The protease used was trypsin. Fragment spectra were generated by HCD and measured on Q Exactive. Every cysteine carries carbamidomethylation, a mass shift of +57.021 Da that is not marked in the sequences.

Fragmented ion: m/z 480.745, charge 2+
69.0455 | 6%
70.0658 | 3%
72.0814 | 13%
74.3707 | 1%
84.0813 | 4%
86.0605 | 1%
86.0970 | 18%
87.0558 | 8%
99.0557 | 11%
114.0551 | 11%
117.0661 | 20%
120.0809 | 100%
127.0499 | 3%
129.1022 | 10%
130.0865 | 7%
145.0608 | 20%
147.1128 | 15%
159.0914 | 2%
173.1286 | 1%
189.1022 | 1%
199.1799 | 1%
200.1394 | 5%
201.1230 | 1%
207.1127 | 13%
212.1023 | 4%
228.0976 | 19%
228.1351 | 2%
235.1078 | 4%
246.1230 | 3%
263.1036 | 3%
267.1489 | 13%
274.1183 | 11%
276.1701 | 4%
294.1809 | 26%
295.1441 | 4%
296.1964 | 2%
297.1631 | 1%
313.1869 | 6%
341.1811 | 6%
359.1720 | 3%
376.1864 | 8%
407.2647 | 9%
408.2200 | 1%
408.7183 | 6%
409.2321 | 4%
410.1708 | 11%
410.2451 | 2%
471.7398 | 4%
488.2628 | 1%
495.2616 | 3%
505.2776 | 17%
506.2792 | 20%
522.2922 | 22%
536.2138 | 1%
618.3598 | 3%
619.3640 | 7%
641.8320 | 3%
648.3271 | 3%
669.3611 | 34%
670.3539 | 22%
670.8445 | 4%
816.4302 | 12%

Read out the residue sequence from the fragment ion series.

For the precursor at m/z 480.745 in charge state 2+, the neutral mass is 959.475 Da.

Reading the y ions from the C-terminus, with water plus a proton (19.018) as the start:
y1 147.1128: +128.0950 = K
y2 294.1809: +147.0681 = F
y3 407.2647: +113.0838 = L/I
y4 522.2922: +115.0275 = D
y5 669.3611: +147.0689 = F
y6 816.4302: +147.0691 = F
From the last y ion to the whole peptide (MH+): 144.05 = perhaps G + S (order unknown)

Putting the steps together: {144.05}FFDLFK. This is not a full sequence. Read L as L or I.

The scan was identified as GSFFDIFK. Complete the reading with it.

- GS: calculated 144.053, observed 144.05
Its calculated mass is 959.475 Da, and the precursor gives 959.475.

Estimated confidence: firm
Annotation:
84.0813  imm(K-NH3)
86.0970  imm(L/I)
117.0661  a2
120.0809  imm(F)
127.0499  b2-H2O
129.1022  y1-H2O
130.0865  y1-NH3
145.0608  b2
147.1128  y1
207.1127  int SF-CO
235.1078  int SF
263.1036  int FD
267.1489  int FF-CO
274.1183  b3-H2O
276.1701  y2-H2O
294.1809  y2
295.1441  int FF
376.1864  int FDI
407.2647  y3
408.7183  y6++
410.1708  int FFD
471.7398  precursor-H2O++
522.2922  y4
536.2138  b5-H2O
669.3611  y5
816.4302  y6